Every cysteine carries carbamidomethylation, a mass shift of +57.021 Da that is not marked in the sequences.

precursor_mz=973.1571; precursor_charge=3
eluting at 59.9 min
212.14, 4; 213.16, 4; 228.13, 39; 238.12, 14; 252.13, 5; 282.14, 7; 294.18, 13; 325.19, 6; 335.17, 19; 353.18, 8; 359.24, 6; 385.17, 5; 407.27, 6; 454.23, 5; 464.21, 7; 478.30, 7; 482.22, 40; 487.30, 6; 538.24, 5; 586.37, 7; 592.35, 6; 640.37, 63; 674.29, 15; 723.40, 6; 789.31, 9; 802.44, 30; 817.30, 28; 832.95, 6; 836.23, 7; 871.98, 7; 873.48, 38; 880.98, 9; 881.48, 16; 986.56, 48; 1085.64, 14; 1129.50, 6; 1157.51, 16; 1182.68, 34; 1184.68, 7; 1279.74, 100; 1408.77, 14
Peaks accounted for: 359.24 = y3 +ALR, 487.30 = y4 +Q, 586.37 = y5 +V, 802.44 = y7 +SE, 873.48 = y8 +A, 986.56 = y9 +L, 1085.64 = y10 +V, 1182.68 = y11 +P, 1279.74 = y12 +P, 640.37 = y12^2, 1408.77 = y13 +E, 880.98 = y17^2, 228.13 = b2 +IN, 723.40 = b7, 1157.51 = b11, 871.98 = y17-18^2, 213.16 = VL internal, 252.13 = PPG internal, 282.14 = PPS internal, 294.18 = PPV internal, 325.19 = NLP internal, 353.18 = PPGT internal, 385.17 = PGTE internal, 478.30 = PPVLA internal, 482.22 = PPGTE internal, 881.48 = y17^2 M+1
Shortlist:
1. INLPPSTGCGCPPGTEPPVLASEVQALR (90%)
PTMs: only the fixed ones | Explained intensity: 79% | Cleavages seen: 13 of 27 | Organism: Homo sapiens | Precursor neutral mass: 2916.449 Da

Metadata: Sample source (organism): Homo sapiens. The enzyme used for digestion was trypsin. The peptides were measured on LTQ Orbitrap Velos.